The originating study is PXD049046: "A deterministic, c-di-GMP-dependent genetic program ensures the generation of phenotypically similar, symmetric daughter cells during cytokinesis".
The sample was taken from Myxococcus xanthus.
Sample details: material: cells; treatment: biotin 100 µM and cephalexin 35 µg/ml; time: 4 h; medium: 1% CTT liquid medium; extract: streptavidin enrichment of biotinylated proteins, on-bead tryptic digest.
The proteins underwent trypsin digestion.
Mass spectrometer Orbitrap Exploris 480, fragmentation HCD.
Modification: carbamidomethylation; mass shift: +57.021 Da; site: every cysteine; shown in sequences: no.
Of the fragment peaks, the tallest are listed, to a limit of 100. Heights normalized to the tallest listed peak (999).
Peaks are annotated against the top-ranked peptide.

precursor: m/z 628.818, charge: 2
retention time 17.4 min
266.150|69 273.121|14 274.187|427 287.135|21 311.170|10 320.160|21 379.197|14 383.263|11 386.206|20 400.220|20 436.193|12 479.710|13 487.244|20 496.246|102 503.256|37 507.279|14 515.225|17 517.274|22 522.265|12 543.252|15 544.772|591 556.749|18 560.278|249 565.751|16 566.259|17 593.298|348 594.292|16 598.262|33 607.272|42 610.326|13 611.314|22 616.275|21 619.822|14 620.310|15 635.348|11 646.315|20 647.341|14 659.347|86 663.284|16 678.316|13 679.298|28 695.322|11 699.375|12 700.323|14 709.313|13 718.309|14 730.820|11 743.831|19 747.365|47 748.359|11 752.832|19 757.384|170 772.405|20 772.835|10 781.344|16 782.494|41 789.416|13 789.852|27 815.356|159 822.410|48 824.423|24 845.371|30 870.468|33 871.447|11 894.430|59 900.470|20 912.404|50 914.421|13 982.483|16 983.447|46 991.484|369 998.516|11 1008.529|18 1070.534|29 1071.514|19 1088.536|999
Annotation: 274.187 [y2 +VR] | 517.274 [y4 +QD] | 646.315 [y5 +E] | 747.365 [y6 +T] | 894.430 [y7 +F] | 991.484 [y8 +P] | 496.246 [y8 2+] | 1088.536 [y9 +P] | 544.772 [y9 2+] | 593.298 [y10 2+ +P] | 266.150 [b3 +APP] | 611.314 [b6 +PFT] | 983.447 [b9 +EQD] | 487.244 [y8-H2O 2+] | 1070.534 [y9-H2O] | 1071.514 [y9-NH3] | 718.309 [internal PFTEQD]
Best hit: APPPFTEQDVR
Estimated confidence: 99%
Calculated monoisotopic mass: 1255.6197 Da; Source protein: ATP synthase subunit beta (atpD, Q1CX36); Location: 123-133; Organism: Myxococcus xanthus; Observed mass: 1255.621 Da; Residues whose order the peaks leave open: Q8-D9, V10-R11